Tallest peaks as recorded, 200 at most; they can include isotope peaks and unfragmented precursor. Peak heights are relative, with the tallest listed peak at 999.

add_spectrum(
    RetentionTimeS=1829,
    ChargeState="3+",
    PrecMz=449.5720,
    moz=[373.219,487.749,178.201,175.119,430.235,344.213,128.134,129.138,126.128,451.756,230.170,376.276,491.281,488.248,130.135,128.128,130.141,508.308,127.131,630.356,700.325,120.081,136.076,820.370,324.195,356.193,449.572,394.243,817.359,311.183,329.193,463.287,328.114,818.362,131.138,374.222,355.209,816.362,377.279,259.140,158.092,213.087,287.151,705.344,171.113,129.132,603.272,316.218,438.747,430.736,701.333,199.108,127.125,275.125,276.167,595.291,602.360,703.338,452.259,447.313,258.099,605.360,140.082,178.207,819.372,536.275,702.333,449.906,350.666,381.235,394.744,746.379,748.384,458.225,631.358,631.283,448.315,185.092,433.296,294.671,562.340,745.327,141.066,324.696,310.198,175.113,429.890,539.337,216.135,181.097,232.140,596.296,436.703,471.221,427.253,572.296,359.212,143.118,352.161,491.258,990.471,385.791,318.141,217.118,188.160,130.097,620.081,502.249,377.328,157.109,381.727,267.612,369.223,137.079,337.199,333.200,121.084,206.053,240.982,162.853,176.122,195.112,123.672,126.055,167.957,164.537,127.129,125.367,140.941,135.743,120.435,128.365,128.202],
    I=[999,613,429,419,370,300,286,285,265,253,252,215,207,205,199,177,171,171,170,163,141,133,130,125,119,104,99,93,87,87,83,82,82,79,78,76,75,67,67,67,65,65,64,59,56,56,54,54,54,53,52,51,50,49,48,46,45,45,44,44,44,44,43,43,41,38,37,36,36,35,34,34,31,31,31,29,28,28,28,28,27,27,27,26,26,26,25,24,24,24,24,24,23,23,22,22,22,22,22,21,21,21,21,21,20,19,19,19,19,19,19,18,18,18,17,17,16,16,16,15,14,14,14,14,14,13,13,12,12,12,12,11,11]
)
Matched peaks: 175.119 -> y1 +R | 276.167 -> y2 +T | 373.219 -> y3 +P | 603.272 -> y5 +DD | 700.325 -> y6 +P | 350.666 -> y6^2 | 502.249 -> y8^2 +FR | 344.213 -> b1 +[+229.1629]-N | 491.281 -> b2 +F | 324.195 -> b3^2 +R | 430.235 -> b5^2 +PD | 487.749 -> b6^2 +D | 536.275 -> b7^2 +P | 157.109 -> y1-18 | 158.092 -> y1-17 | 259.140 -> y2-17 | 355.209 -> y3-18 | 356.193 -> y3-17 | 471.221 -> y4-17 | 630.356 -> b3-17 | 316.218 -> a1 | 463.287 -> a2 | 449.572 -> prec^3 | 171.113 -> internal-PT-28 | 181.097 -> internal-PT-18 | 185.092 -> internal-PD-28 | 199.108 -> internal-PT | 213.087 -> internal-PD | 328.114 -> internal-PDD | 120.081 -> imm F | 230.170 -> cleaved tag | 126.128 -> reporter | 127.125 -> reporter | 127.129 -> reporter | 127.131 -> reporter | 128.128 -> reporter | 128.134 -> reporter | 129.132 -> reporter | 129.138 -> reporter | 130.135 -> reporter | 130.141 -> reporter | 131.138 -> reporter | 121.084 -> imm F M+1 | 176.122 -> y1 M+1 | 324.696 -> b3^2 M+1 | 374.222 -> y3 M+1 | 430.736 -> b5^2 M+1 | 449.906 -> prec^3 M+1 | 488.248 -> b6^2 M+1 | 631.358 -> b3-17 M+1 | 701.333 -> y6 M+1 | 702.333 -> y6 M+2
Best hit: [+229.1629]-NFRPDDPTR - 0.99
Error: +0.0 ppm
Bonds covered: 8 of 8
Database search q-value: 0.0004
From protein: Dynamin-2 (Dnm2, P39054)
Taxon: Mus musculus
Observed mass: 1345.694 Da
Order not fixed by the main ion series: none

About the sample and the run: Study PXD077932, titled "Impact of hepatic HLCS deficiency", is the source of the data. Biological source: Mus musculus. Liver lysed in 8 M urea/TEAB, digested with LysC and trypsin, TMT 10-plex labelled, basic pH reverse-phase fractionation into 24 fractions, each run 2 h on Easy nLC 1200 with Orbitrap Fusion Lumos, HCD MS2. The sample: run type: fraction series; material: liver; genotype: Hlcs floxed; time: 24 h fasted; tmt mix: eGFP-injected control and iCre-injected Hlcs liver knockout; fraction: 20. Enzyme: trypsin. Acquisition: HCD on Orbitrap Fusion Lumos.